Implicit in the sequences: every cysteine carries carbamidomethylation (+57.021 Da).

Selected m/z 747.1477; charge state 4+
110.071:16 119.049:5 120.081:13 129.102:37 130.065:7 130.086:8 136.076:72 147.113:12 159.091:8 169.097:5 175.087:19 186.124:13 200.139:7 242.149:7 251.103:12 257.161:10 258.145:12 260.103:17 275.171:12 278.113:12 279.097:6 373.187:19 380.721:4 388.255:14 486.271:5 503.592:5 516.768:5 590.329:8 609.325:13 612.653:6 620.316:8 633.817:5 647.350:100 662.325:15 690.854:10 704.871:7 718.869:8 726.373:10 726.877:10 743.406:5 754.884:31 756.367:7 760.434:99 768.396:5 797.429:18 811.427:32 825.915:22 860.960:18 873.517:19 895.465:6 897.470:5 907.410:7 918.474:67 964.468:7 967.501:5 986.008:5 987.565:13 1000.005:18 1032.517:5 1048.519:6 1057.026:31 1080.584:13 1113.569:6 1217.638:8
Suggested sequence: GKPEAHFSLIHYAGIVDYNIIGW[Oxidation]LQK
Confidence in the match: 0.90
PTMs: oxidation on W23
Chemical formula: C141H209N35O37
Calculated monoisotopic mass: 2984.5549 Da
Precursor mass error: +2.3 ppm
Explained intensity: 84%
Backbone bonds with an ion: 19 of 25
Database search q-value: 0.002
Protein match: Myosin-7 (MYH7, P12883)
Species: Homo sapiens
Precursor neutral mass: 2984.562 Da
Fragment ions:
110.071 16 imm H
119.049 5 n/a
120.081 13 imm F
129.102 37 y1-18
130.065 7 n/a
130.086 8 y1-17
136.076 72 imm Y
147.113 12 y1
159.091 8 imm W
169.097 5 b2-17
175.087 19 n/a
186.124 13 b2
200.139 7 n/a
242.149 7 LQ internal
251.103 12 DY-28 internal
257.161 10 y2-18
258.145 12 y2-17
260.103 17 GW[Oxidation] internal
275.171 12 y2
278.113 12 YN internal
279.097 6 DY internal
373.187 19 IGW[Oxidation] internal
380.721 4 y6^2
388.255 14 y3
486.271 5 IIGW[Oxidation] internal
503.592 5 b14^3
516.768 5 n/a
590.329 8 y4
609.325 13 b11^2
612.653 6 b17^3
620.316 8 b6
633.817 5 n/a
647.350 100 y5
662.325 15 n/a
690.854 10 b12^2
704.871 7 n/a
718.869 8 n/a
726.373 10 b13^2
726.877 10 b13^2 isotope
743.406 5 y6-17
754.884 31 b14^2
756.367 7 n/a
760.434 99 y6
768.396 5 n/a
797.429 18 n/a
811.427 32 b15^2
825.915 22 n/a
860.960 18 b16^2
873.517 19 y7
895.465 6 n/a
897.470 5 n/a
907.410 7 n/a
918.474 67 b17^2
964.468 7 n/a
967.501 5 b9
986.008 5 n/a
987.565 13 y8
1000.005 18 b18^2
1032.517 5 n/a
1048.519 6 b19-17^2
1057.026 31 b19^2
1080.584 13 b10
1113.569 6 b20^2
1217.638 8 b11

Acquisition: The sample material stems from Homo sapiens. The sample was digested using trypsin. The spectra come from Q Exactive, and fragmentation was by HCD.